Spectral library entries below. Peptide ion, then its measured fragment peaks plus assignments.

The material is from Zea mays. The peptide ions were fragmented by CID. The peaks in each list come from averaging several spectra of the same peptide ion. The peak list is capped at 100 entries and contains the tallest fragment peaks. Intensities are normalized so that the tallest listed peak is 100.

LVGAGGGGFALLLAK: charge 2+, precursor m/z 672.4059
185.158  6 a2+; 202.050  5;
218.142  6 y2+; 263.136  7;
270.176  18 b3+; 271.087  8;
282.210  5; 311.176  7;
319.175  5; 323.206  9 b4-H2O+;
329.147  6; 329.376  6;
331.223  6 y3+; 332.226  7;
340.259  5 internal-LLL; 341.214  13 b4+;
342.165  7; 346.172  8;
357.231  5; 372.184  8;
398.233  15 b5+; 399.197  6;
444.312  31 y4+; 455.258  11 b6+;
464.233  6; 472.314  7;
502.799  12; 551.817  7;
557.320  20; 557.404  10 y5+;
558.300  9; 563.830  9;
566.319  18 y13++; 571.822  6;
575.247  7; 580.798  6;
615.372  5; 615.846  6 y14++;
616.332  35; 616.355  34;
616.875  10; 620.849  15;
626.818  8; 628.430  17 y6+;
631.327  7; 635.001  6;
636.385  5; 637.357  6;
656.885  6; 663.383  18 precursor-H2O++;
663.894  8 precursor-NH3++; 678.355  6;
679.395  6; 686.416  6;
688.329  8; 689.348  6;
711.407  6; 714.174  9;
721.398  7; 729.418  11;
731.360  5; 748.919  6;
759.451  6; 769.388  5 b10-H2O+;
770.397  6; 775.489  8 y7+;
776.505  16; 783.393  5;
786.439  5; 787.404  7 b10+;
789.397  5; 801.404  5;
801.422  6; 802.413  12;
808.384  6; 811.095  7;
814.404  11; 820.423  6;
832.519  32 y8+; 847.462  6;
853.475  5; 872.526  22 y9-NH3+;
889.549  32 y9+; 896.477  9;
900.477  12 b11+; 901.499  6;
914.496  11; 946.560  41 y10+;
948.575  8; 972.511  5;
986.552  5 y11-NH3+; 1003.579  100 y11+;
1005.592  7; 1013.552  7 b12+;
1040.546  7; 1067.510  5;
1074.615  38 y12+; 1076.609  6;
1113.637  7; 1131.632  94 y13+
Chance of being right: 0.99

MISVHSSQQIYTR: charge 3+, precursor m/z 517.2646
217.131  22 a2+; 437.246  14 internal-ISVH;
439.223  59 y3+; 551.265  28 y9-H2O++;
552.303  46 y4+; 560.272  100 y9++;
609.805  16 y10++; 626.279  9;
644.307  9; 644.809  19 y11-NH3++;
653.320  96 y11++; 663.344  23;
680.362  54 y5+; 700.859  18 y12-H2O++;
701.851  18; 709.862  54 y12++;
726.342  13; 759.411  8;
791.387  15 y6-NH3+; 808.419  13 y6+;
870.406  19 b8+; 878.431  12 y7-NH3+;
895.450  36 y7+; 965.453  15 y8-NH3+;
982.479  91 y8+; 998.459  13 b9+;
1119.536  22 y9+
Chance of being right: 0.99

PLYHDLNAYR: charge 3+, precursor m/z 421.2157
231.107  17; 242.133  12;
249.119  24; 253.161  15;
277.652  7; 286.130  5;
300.163  5; 313.643  7 b5++;
314.167  5; 338.177  11 y2+;
361.195  13; 392.185  6 y3-NH3+;
394.172  3; 395.185  7;
397.221  4; 409.211  14 y3+;
413.201  11; 413.690  40;
416.149  16 internal-YHD; 418.151  9;
435.198  6; 435.262  4;
444.713  21 y7++; 452.327  7;
461.216  13; 468.213  5;
478.203  5; 480.325  7;
483.264  11; 485.246  38;
489.203  7; 495.227  71;
497.346  4; 506.227  15 y4-NH3+;
509.233  8; 517.245  8 y8-H2O++;
523.254  49 y4+; 526.251  23 y8++;
527.195  5; 530.238  8;
531.309  15; 534.222  25;
551.251  100; 564.310  16;
568.277  16; 571.326  62;
574.345  6; 578.263  4;
583.278  7; 586.290  12;
596.269  11; 607.333  11;
624.275  13; 626.285  31 b5+;
630.368  15; 632.355  12;
636.339  38 y5+; 638.403  11;
647.304  6; 663.371  17;
666.402  12; 684.413  18;
687.393  41; 710.401  15;
715.343  48; 725.319  9;
727.434  5; 734.330  6 y6-NH3+;
741.423  7; 745.438  21;
751.361  79 y6+; 800.424  17;
888.424  20 y7+; 1051.491  6 y8+
Chance of being right: 0.99